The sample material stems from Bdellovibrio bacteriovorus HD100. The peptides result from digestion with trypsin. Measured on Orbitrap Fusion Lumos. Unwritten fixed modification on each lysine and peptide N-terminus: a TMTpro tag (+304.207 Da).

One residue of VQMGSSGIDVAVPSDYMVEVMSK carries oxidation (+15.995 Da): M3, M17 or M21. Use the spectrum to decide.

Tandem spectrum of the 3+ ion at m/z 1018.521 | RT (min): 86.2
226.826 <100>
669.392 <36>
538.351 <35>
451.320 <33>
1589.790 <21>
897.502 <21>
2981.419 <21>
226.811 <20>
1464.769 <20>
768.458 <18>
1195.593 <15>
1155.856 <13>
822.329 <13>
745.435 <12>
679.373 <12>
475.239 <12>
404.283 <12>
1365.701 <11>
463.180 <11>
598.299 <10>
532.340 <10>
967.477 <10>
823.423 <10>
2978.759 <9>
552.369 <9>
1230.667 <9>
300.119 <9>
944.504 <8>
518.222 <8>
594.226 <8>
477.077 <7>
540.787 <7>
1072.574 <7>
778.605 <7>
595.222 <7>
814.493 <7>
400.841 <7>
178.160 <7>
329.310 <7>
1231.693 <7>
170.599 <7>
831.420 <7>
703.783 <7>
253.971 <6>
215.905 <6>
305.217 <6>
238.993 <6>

M3 carries the modification: VQM(+15.99)GSSGIDVAVPSDYMVEVMSK. Take b9 at 1195.593, b12 at 1464.769 and y11 at 1589.790: this evidence fits M3 and not M17. Judged by y3 at 669.392, y5 at 897.502 and y11 at 1589.790, the fit is to M3 and not to M21.

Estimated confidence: 0.99
Annotated peaks:
int(PSD): 300.119
b1: 404.283
y1: 451.320
int(PSDY): 463.180
b2: 532.340
y2: 538.351
int(PSDYM): 594.226
y3: 669.392
b3: 679.373
y4: 768.458
b5: 823.423
y5: 897.502
b7: 967.477
b9: 1195.593
b10-CH4SO: 1230.667
b11: 1365.701
b12: 1464.769
y11: 1589.790